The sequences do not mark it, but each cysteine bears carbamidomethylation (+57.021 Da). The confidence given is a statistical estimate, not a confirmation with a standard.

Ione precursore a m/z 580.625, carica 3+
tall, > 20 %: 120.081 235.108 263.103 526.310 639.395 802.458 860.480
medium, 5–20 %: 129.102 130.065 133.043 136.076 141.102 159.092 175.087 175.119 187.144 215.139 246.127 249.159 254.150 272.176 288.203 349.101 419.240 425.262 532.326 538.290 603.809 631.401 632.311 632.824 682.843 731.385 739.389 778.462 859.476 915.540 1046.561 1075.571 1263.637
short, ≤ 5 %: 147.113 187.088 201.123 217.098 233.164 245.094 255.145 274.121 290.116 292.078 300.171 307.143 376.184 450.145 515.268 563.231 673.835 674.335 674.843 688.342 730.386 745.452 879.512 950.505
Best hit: DFLTGMCLYLTHLR
How sure: 0.99
Other possibilities: none in contention
Elemental formula: C78H122N20O21S2; Monoisotopic mass: 1738.8535 Da; Cleavages seen: 12 of 13; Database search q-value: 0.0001; Protein match: mannose-1-phosphate guanylyltransferase (PSYICH_LOCUS4686, A0A9P0CJG0); Measured neutral mass: 1738.853 Da
Peaks accounted for:
235.108	a2
263.103	b2
802.458	y6
639.395	y5
120.081	imm. F
526.310	y4
1075.571	y8
915.540	y7
682.843	y11(2+)
136.076	imm. Y
175.119	y1
538.290	y8(2+)
425.262	y3
739.389	y12(2+)
133.043	imm. C(cam)
349.101	int. GMC
288.203	y2
187.144	int. LT-CO
215.139	int. LT
1263.637	y10
246.127	int. CL-CO
603.809	y9(2+)
450.145	int. TGMC
376.184	b3
245.094	b2-H2O
274.121	int. CL
674.335	y11-NH3(2+)
292.078	int. MC
673.835	y11-H2O(2+)
730.386	y12-H2O(2+)
255.145	y4-NH3(2+)
290.116	int. TGM

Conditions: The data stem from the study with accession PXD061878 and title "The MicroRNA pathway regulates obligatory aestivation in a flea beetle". Organism: Psylliodes chrysocephalus. Experimental condition: material: whole body, adult females (pool of 4). Protease used: trypsin. Spectra were recorded on Q Exactive using HCD fragmentation.